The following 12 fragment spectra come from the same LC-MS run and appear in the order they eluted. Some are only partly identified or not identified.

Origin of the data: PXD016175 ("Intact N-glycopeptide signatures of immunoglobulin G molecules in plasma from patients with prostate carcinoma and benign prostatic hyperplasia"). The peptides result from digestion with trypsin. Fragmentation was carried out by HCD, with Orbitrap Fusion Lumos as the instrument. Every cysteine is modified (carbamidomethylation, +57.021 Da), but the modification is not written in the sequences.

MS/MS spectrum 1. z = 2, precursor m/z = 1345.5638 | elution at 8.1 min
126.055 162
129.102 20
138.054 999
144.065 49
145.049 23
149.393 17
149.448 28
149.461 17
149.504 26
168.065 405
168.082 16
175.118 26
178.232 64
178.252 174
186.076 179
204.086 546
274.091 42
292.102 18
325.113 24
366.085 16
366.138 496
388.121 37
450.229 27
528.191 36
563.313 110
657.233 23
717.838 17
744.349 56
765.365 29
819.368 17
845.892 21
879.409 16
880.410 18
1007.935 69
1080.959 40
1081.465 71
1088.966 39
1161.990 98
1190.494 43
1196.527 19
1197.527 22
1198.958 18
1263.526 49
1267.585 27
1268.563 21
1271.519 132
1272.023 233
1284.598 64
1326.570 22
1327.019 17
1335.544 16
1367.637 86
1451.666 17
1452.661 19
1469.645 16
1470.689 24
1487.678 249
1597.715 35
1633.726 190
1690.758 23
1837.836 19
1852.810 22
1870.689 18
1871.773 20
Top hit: YKNNSDISSTR plus an N-glycan near 1403 Da; its composition is open, taking the precursor as the M+2 isotope peak
ID confidence: strong
Could also be: none
Measured neutral mass: 2689.113 Da
Marked peaks: 138.054 is HexNAc fragment; 144.065 is HexNAc fragment; 168.065 is HexNAc-2H2O; 175.118 is y1; 186.076 is HexNAc-H2O; 204.086 is HexNAc; 366.138 is HexHexNAc; 450.229 is y4; 528.191 is Hex2HexNAc; 563.313 is y5; 744.349 is Y1^2; 765.365 is y7; 845.892 is Y2^2; 879.409 is y8; 1007.935 is Y4^2; 1088.966 is Y5^2; 1284.598 is Y0; 1487.678 is Y1; 1690.758 is Y2; 1852.810 is Y3

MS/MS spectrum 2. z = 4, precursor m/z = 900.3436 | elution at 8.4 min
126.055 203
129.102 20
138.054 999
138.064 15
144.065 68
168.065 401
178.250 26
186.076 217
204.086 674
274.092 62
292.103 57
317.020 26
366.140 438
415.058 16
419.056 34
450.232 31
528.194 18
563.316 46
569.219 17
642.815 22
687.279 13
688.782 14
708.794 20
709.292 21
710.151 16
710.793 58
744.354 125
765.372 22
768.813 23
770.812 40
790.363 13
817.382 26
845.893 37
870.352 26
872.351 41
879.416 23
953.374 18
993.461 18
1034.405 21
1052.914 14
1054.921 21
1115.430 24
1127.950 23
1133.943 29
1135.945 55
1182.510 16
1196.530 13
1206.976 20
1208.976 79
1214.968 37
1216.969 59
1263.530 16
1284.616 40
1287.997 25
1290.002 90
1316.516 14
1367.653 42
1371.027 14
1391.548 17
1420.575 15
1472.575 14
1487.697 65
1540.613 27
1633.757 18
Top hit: NNSDISSTR, glycosylated (about 2603 Da of glycan, composition uncertain), taking the precursor as the M+2 isotope peak
ID confidence: strong
Could also be: none
Measured neutral mass: 3597.345 Da
Marked peaks: 138.054 is HexNAc fragment; 144.065 is HexNAc fragment; 168.065 is HexNAc-2H2O; 186.076 is HexNAc-H2O; 204.086 is HexNAc; 274.092 is NeuAc-H2O; 292.103 is NeuAc; 366.140 is HexHexNAc; 450.232 is y4; 528.194 is Hex2HexNAc; 563.316 is y5; 765.372 is y7; 879.416 is y8; 993.461 is Y0; 1196.530 is Y1

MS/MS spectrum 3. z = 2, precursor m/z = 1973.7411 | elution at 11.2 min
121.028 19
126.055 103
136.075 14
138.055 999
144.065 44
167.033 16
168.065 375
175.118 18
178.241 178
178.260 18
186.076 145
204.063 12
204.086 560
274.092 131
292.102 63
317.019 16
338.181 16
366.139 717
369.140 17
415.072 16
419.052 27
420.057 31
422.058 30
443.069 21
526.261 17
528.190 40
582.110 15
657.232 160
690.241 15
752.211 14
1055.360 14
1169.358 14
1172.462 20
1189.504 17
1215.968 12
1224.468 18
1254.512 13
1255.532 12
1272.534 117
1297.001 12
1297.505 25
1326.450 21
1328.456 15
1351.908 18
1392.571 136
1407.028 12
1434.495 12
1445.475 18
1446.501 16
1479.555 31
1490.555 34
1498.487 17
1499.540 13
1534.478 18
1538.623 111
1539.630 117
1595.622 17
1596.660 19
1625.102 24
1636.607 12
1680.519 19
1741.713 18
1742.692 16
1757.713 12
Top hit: EEQYNSTYR carrying about 2757 Da of N-glycan of unsettled composition
ID confidence: strong
Could also be: none
Measured neutral mass: 3945.468 Da
Marked peaks: 136.075 is Y immonium; 138.055 is HexNAc fragment; 144.065 is HexNAc fragment; 168.065 is HexNAc-2H2O; 175.118 is y1; 186.076 is HexNAc-H2O; 204.086 is HexNAc; 274.092 is NeuAc-H2O; 292.102 is NeuAc; 338.181 is y2; 366.139 is HexHexNAc; 369.140 is b3-18; 526.261 is y4; 528.190 is Hex2HexNAc; 657.232 is HexHexNAcNeuAc; 1189.504 is Y0; 1392.571 is Y1; 1538.623 is Y1+Fuc; 1539.630 is Y1+Fuc iso1; 1741.713 is Y2+Fuc; 1757.713 is Y3

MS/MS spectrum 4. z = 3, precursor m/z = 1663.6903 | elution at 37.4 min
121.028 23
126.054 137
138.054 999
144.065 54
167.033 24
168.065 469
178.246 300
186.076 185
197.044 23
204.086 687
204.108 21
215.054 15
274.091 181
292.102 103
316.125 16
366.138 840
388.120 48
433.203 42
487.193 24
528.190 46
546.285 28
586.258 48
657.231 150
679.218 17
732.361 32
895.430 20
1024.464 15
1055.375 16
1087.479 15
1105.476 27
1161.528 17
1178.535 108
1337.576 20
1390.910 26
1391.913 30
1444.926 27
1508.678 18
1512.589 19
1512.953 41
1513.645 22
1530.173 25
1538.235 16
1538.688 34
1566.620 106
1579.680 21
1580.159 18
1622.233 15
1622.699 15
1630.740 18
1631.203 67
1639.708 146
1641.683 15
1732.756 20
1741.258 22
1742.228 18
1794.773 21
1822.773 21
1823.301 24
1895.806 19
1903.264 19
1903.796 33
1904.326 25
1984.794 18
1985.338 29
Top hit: QGFGNVATNTDGKN[+1913.6770]YCGLPGEYWLGNDK
ID confidence: strong
Could also be: none
Mods: an N-glycan of composition HexNAc4Hex5NeuAc1 on N14 | Calculated mass: 4988.0599 Da | Precursor mass error: -2.2 ppm | Measured neutral mass: 4988.049 Da
Marked peaks: 138.054 is HexNAc fragment; 144.065 is HexNAc fragment; 168.065 is HexNAc-2H2O; 186.076 is HexNAc-H2O; 204.086 is HexNAc; 274.091 is NeuAc-H2O; 292.102 is NeuAc; 316.125 is b3-17; 366.138 is HexHexNAc; 433.203 is y4; 487.193 is b5-17; 528.190 is Hex2HexNAc; 546.285 is y5; 586.258 is b6-17; 657.231 is HexHexNAcNeuAc; 732.361 is y6; 895.430 is y7; 1024.464 is y8; 1087.479 is b11-18; 1105.476 is b11; 1161.528 is y10-17; 1178.535 is y10; 1508.678 is y13; 1639.708 is Y1^2; 1741.258 is Y2^2

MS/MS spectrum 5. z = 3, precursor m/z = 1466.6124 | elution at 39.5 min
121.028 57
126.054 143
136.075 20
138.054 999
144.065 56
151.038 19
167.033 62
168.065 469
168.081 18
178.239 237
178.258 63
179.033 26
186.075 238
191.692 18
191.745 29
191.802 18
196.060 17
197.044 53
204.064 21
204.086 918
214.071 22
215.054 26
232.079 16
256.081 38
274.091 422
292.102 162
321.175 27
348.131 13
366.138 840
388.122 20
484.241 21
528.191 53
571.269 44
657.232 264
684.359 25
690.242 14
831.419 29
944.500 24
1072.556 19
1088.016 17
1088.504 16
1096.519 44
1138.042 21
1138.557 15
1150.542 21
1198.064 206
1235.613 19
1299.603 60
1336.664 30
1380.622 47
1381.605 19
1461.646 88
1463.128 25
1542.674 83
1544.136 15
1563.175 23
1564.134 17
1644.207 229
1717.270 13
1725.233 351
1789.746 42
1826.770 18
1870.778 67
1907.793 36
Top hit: FSYSKN[+2204.7724]ETYQLFLSYSSK as its M+1 isotope
ID confidence: strong
Could also be: none
Mods: an N-glycan of composition HexNAc4Hex5NeuAc2 on N6 | Calculated mass: 4395.8198 Da | Measured neutral mass: 4396.815 Da (M+1 peak)
Marked peaks: 136.075 is Y immonium; 138.054 is HexNAc fragment; 144.065 is HexNAc fragment; 168.065 is HexNAc-2H2O; 186.075 is HexNAc-H2O; 204.086 is HexNAc; 274.091 is NeuAc-H2O; 292.102 is NeuAc; 321.175 is y3; 366.138 is HexHexNAc; 484.241 is y4; 528.191 is Hex2HexNAc; 571.269 is y5; 657.232 is HexHexNAcNeuAc; 684.359 is y6; 831.419 is y7; 944.500 is y8; 1072.556 is y9; 1096.519 is Y0^2; 1198.064 is Y1^2; 1235.613 is y10; 1299.603 is Y2^2; 1336.664 is y11; 1380.622 is Y3^2; 1461.646 is Y4^2; 1542.674 is Y5^2

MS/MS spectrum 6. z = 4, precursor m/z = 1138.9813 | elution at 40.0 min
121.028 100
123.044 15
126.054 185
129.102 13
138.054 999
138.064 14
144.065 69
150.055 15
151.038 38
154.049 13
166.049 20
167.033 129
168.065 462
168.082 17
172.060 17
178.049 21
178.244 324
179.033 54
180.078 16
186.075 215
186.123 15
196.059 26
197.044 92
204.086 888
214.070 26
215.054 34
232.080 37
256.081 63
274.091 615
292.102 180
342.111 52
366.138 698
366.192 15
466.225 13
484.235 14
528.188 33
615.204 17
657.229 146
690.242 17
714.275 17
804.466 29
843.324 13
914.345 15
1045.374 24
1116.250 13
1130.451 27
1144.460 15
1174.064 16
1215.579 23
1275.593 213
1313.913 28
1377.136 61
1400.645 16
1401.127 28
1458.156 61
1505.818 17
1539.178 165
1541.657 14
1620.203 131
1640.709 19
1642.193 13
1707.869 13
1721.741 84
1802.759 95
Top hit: LAGKPTHVN[+2204.7724]VSVVMAEVDGTCY as its M+1 isotope
ID confidence: strong
Could also be: none
Mods: an N-glycan of composition HexNAc4Hex5NeuAc2 on N9 | Calculated mass: 4550.9072 Da | Measured neutral mass: 4551.896 Da (M+1 peak)
Marked peaks: 138.054 is HexNAc fragment; 144.065 is HexNAc fragment; 168.065 is HexNAc-2H2O; 186.075 is HexNAc-H2O; 186.123 is GK internal; 204.086 is HexNAc; 274.091 is NeuAc-H2O; 292.102 is NeuAc; 342.111 is y2; 366.138 is HexHexNAc; 528.188 is Hex2HexNAc; 615.204 is y5; 657.229 is HexHexNAcNeuAc; 714.275 is y6; 804.466 is b8; 843.324 is y7; 914.345 is y8; 1144.460 is y10; 1174.064 is Y0^2; 1275.593 is Y1^2; 1377.136 is Y2^2; 1458.156 is Y3^2; 1539.178 is Y4^2; 1620.203 is Y5^2

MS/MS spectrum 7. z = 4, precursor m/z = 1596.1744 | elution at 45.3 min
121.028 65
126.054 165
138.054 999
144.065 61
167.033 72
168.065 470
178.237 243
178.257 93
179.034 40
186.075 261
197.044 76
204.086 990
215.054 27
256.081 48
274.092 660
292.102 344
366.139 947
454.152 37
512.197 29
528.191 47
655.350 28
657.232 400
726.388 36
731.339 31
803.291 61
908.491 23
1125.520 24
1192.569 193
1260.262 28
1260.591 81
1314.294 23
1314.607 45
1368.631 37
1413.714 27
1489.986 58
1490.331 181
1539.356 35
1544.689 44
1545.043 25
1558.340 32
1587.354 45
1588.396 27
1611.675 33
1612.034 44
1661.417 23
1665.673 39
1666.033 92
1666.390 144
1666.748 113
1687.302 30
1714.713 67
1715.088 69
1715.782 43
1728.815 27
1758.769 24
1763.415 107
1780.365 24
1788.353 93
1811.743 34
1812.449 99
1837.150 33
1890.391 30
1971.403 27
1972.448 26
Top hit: no peptide assigned
Measured neutral mass: 6380.668 Da

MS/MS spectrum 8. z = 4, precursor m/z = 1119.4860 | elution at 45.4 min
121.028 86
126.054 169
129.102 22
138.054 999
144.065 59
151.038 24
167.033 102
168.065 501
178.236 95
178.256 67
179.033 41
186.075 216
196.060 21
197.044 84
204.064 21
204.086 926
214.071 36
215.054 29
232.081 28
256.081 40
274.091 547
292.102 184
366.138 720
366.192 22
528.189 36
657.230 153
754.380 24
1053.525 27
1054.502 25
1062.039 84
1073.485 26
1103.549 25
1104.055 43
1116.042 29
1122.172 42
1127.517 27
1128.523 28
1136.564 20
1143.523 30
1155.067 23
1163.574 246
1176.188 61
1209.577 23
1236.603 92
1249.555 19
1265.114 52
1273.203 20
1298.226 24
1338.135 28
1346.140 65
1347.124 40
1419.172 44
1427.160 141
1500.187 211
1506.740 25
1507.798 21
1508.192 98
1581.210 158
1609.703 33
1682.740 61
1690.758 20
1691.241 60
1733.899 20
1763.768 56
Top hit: no peptide assigned
Measured neutral mass: 4473.915 Da

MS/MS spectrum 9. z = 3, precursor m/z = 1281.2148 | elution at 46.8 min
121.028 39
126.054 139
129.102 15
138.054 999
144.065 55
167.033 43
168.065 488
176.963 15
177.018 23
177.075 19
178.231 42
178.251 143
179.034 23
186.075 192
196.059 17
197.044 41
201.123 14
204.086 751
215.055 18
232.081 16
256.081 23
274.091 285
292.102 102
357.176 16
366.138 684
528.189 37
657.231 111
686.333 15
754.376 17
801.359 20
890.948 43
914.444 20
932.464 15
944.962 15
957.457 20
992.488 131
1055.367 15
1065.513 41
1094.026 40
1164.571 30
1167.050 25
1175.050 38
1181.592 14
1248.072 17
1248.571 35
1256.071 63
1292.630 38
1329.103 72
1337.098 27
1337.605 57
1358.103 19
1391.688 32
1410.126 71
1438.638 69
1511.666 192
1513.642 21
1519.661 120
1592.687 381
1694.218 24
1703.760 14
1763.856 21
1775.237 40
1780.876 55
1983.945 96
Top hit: DLQSLEDILHQVEN[+2059.7349]K as its M+1 isotope
ID confidence: strong
Could also be: none
Mods: an N-glycan of composition HexNAc4Hex5Fuc1NeuAc1 on N14 | Calculated mass: 3839.6352 Da | Measured neutral mass: 3840.623 Da (M+1 peak)
Marked peaks: 129.102 is y1-18; 138.054 is HexNAc fragment; 144.065 is HexNAc fragment; 168.065 is HexNAc-2H2O; 186.075 is HexNAc-H2O; 201.123 is a2; 204.086 is HexNAc; 274.091 is NeuAc-H2O; 292.102 is NeuAc; 357.176 is b3; 366.138 is HexHexNAc; 528.189 is Hex2HexNAc; 657.231 is HexHexNAcNeuAc; 686.333 is b6; 754.376 is y6; 801.359 is b7; 890.948 is Y0^2; 914.444 is b8; 992.488 is Y1^2; 1065.513 is Y1+Fuc^2; 1094.026 is Y2^2; 1164.571 is b10; 1167.050 is Y2+Fuc^2; 1175.050 is Y3^2; 1256.071 is Y4^2; 1292.630 is b11; 1337.098 is Y5^2; 1337.605 is Y5^2 iso1; 1780.876 is Y0

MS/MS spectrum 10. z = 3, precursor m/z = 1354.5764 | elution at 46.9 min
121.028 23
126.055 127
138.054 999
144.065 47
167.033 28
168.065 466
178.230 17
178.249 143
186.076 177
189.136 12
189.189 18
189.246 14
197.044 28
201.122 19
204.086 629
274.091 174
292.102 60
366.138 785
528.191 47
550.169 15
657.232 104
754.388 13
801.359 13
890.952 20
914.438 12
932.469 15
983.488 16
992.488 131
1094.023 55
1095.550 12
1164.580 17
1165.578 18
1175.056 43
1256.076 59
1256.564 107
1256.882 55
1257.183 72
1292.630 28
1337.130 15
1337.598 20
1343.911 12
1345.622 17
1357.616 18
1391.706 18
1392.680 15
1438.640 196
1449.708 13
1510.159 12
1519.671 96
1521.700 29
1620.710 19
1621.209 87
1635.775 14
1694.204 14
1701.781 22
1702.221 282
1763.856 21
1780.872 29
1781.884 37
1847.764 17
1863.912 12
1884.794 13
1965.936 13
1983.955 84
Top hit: DLQSLEDILHQVEN[+2278.8092]K as its M+2 isotope
ID confidence: strong
Could also be: none
Mods: an N-glycan of composition HexNAc5Hex6NeuAc1 on N14 | Calculated mass: 4058.7095 Da | Measured neutral mass: 4060.707 Da (M+2 peak)
Marked peaks: 138.054 is HexNAc fragment; 144.065 is HexNAc fragment; 168.065 is HexNAc-2H2O; 186.076 is HexNAc-H2O; 201.122 is a2; 204.086 is HexNAc; 274.091 is NeuAc-H2O; 292.102 is NeuAc; 366.138 is HexHexNAc; 528.191 is Hex2HexNAc; 657.232 is HexHexNAcNeuAc; 754.388 is y6; 801.359 is b7; 890.952 is Y0^2; 914.438 is b8; 992.488 is Y1^2; 1094.023 is Y2^2; 1164.580 is b10; 1165.578 is b10 iso1; 1175.056 is Y3^2; 1256.076 is Y4^2; 1292.630 is b11; 1391.706 is b12; 1983.955 is Y1

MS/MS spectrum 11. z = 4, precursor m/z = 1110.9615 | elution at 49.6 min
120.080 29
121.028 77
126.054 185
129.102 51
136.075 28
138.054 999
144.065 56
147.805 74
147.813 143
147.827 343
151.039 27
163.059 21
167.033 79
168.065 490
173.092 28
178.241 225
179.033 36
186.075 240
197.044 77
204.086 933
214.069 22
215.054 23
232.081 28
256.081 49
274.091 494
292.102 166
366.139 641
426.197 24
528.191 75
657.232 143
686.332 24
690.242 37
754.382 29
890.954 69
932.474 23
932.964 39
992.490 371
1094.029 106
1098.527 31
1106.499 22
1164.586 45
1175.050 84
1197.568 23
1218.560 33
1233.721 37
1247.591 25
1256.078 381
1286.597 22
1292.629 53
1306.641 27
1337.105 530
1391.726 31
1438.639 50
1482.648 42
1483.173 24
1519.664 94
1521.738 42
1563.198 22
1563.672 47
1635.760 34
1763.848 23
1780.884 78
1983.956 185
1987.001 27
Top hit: DLQSLEDILHQVEN[+2657.9207]K as its M+2 isotope
ID confidence: strong
Could also be: none
Mods: an N-glycan of composition HexNAc4Hex6NeuAc3 on N14 | Calculated mass: 4437.8210 Da | Measured neutral mass: 4439.817 Da (M+2 peak)
Marked peaks: 129.102 is y1-18; 138.054 is HexNAc fragment; 144.065 is HexNAc fragment; 168.065 is HexNAc-2H2O; 186.075 is HexNAc-H2O; 204.086 is HexNAc; 274.091 is NeuAc-H2O; 292.102 is NeuAc; 366.139 is HexHexNAc; 426.197 is b4-18; 528.191 is Hex2HexNAc; 657.232 is HexHexNAcNeuAc; 686.332 is b6; 754.382 is y6; 890.954 is Y0^2; 992.490 is Y1^2; 1094.029 is Y2^2; 1164.586 is b10; 1175.050 is Y3^2; 1256.078 is Y4^2; 1337.105 is Y5^2

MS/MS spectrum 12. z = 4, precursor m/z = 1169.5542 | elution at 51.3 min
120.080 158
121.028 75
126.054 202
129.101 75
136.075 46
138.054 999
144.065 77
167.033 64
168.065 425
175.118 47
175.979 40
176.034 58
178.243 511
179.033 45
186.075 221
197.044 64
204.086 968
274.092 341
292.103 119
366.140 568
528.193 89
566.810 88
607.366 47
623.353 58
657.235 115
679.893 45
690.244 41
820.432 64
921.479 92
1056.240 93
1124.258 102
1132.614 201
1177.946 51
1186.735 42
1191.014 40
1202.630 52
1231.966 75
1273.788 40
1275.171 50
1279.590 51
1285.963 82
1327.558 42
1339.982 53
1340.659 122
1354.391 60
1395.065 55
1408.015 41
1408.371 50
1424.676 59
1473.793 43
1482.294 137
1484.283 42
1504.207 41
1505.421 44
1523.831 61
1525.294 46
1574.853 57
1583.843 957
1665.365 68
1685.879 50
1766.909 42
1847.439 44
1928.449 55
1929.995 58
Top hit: LSLHRPALEDLLLGSEAN[+1710.5977]LTCTLTGLR as its M+1 isotope
ID confidence: strong
Could also be: none
Mods: an N-glycan of composition HexNAc3Hex5NeuAc1 on N18 | Calculated mass: 4673.1886 Da | Measured neutral mass: 4674.188 Da (M+1 peak)
Marked peaks: 138.054 is HexNAc fragment; 144.065 is HexNAc fragment; 168.065 is HexNAc-2H2O; 175.118 is y1; 186.075 is HexNAc-H2O; 204.086 is HexNAc; 274.092 is NeuAc-H2O; 292.103 is NeuAc; 366.140 is HexHexNAc; 528.193 is Hex2HexNAc; 566.810 is b10^2; 607.366 is b5; 623.353 is b11^2; 657.235 is HexHexNAcNeuAc; 679.893 is b12^2; 820.432 is y7; 921.479 is y8; 1056.240 is Y1^3; 1132.614 is b10; 1177.946 is Y3^3; 1202.630 is y11-17; 1231.966 is Y4^3; 1285.963 is Y5^3; 1482.294 is Y0^2; 1583.843 is Y1^2; 1847.439 is Y4^2; 1928.449 is Y5^2; 1929.995 is y18-17